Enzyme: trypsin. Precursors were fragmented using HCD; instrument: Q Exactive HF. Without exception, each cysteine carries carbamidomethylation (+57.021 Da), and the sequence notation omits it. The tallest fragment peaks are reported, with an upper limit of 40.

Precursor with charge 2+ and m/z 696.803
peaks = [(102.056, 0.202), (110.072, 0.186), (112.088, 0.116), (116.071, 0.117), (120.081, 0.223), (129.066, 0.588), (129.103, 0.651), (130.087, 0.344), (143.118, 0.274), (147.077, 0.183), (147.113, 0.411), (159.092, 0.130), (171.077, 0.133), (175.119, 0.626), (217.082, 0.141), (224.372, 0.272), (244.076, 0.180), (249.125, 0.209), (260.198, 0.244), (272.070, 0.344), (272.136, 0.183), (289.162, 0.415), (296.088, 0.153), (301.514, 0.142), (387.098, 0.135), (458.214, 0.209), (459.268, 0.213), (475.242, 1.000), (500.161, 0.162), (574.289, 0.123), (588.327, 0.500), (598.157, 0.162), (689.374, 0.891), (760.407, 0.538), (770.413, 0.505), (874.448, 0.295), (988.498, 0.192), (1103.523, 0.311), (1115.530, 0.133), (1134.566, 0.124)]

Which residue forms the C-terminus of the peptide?
Arginine, R.

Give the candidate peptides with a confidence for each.
ECDNNATIWNR
ID confidence: 99%

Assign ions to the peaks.
175.119 y1, 289.162 y2, 475.242 y3, 588.327 y4, 689.374 y5, 760.407 y6, 874.448 y7, 988.498 y8, 1103.523 y9, 272.136 y2-NH3, 458.214 y3-NH3, 272.070 b2-H2O, 387.098 b3-H2O, 102.056 a1, 112.088 imm. R-NH3, 159.092 imm. W

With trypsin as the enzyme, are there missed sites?
No.

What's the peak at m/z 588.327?
Ion y4 is the peak at m/z 588.327: the last 4 residues (IWNR), charge 1+.

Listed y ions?
y1, y2, y3, y4, y5, y6, y7, y8 and y9.